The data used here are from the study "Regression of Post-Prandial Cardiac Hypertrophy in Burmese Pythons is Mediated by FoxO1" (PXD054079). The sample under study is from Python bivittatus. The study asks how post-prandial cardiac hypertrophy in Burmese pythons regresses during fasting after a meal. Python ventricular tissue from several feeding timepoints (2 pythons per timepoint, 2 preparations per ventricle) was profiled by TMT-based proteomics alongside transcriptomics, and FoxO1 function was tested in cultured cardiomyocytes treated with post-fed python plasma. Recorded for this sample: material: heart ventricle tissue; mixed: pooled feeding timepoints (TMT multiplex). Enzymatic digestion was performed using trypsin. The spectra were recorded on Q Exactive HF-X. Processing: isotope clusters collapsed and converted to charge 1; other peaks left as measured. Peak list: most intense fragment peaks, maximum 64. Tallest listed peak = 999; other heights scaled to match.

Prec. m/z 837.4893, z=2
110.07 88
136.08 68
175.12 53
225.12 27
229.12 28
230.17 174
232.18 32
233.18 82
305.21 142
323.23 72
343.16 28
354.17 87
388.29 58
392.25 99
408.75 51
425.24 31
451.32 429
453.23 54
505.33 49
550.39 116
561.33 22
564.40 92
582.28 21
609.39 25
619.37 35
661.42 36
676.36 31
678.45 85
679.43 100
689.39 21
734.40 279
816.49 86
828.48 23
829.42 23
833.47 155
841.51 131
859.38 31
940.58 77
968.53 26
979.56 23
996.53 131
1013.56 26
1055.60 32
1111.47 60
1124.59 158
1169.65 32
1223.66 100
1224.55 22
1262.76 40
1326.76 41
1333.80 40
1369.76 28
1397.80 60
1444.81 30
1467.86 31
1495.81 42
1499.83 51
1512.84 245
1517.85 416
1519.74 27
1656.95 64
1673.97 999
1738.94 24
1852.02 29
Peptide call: (+304.21)-SLNDVYQVK(+304.21) (firm)
Calculated monoisotopic mass: 1672.9645 Da
Mass error: -0.3 ppm
Share of listed intensity explained: 55%
Cleavages seen: 8 of 8
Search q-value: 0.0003
Order not fixed by the main ion series: none
Annotated peaks:
imm Y	136.08
cleaved tag	305.21
LND internal	343.16
b1	392.25
y1	451.32
b2	505.33
y2	550.39
b3	619.37
y3-NH3	661.42
y3	678.45
b4	734.40
precursor-H2O^2	828.48
b5	833.47
y4	841.51
y5	940.58
a6	968.53
b6	996.53
y6	1055.60
b7	1124.59
y7	1169.65
b8	1223.66
precursor	1673.97